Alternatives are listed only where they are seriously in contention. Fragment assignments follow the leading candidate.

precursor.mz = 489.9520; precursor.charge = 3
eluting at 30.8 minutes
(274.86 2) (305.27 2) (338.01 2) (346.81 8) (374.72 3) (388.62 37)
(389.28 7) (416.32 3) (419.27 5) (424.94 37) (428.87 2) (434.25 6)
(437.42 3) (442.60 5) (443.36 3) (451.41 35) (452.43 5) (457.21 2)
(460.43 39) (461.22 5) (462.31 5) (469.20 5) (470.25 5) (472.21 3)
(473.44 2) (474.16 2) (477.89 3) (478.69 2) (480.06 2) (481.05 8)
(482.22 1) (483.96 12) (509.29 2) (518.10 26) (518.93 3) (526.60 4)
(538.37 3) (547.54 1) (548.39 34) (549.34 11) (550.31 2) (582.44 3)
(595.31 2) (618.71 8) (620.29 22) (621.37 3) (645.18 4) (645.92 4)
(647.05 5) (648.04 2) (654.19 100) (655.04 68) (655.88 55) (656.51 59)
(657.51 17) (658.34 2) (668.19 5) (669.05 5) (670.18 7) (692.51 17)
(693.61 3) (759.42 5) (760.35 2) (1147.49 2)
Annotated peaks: y4++ = 346.81, b4++ = 388.62, y5++ = 424.94, b1 = 434.25, b5++ = 437.42, y1 = 451.41, y1 isotope = 452.43, parent-H2O+++ = 483.96, y7++ = 518.10, y2 = 538.37, b3 = 620.29, b3 isotope = 621.37, y4 = 692.51, y4 isotope = 693.61
Possible sequences:
* (tmtpro)-EADRPGSK(tmtpro) [99%]
Elemental formula: C50[13C]14H108N14[15N]4O20 | Calculated mass: 1466.8338 Da | Precursor mass error: +0.2 ppm | Intensity explained: 29% | Bonds covered: 6 of 7 | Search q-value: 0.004 | Measured neutral mass: 1466.834 Da | Order not shown by the fragments: A2-D3

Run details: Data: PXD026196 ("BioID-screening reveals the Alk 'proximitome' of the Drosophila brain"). Biological source: Drosophila melanogaster. The study maps proteins in proximity to the receptor tyrosine kinase Alk in the Drosophila larval brain by in vivo proximity labelling with BirA*, TurboID and miniTurbo fused to endogenous Alk via CRISPR/Cas9 knock-in. Biotinylated proteins were enriched on streptavidin and quantified by multiplexed TMTpro LC-MS/MS against control brains. The sample: material: larval brain; extract: streptavidin pull-down of biotinylated proteins. Enzymatic digestion was performed using trypsin. Spectra were recorded on Orbitrap Fusion Lumos using CID fragmentation. Fragment tolerance: 0.5 m/z.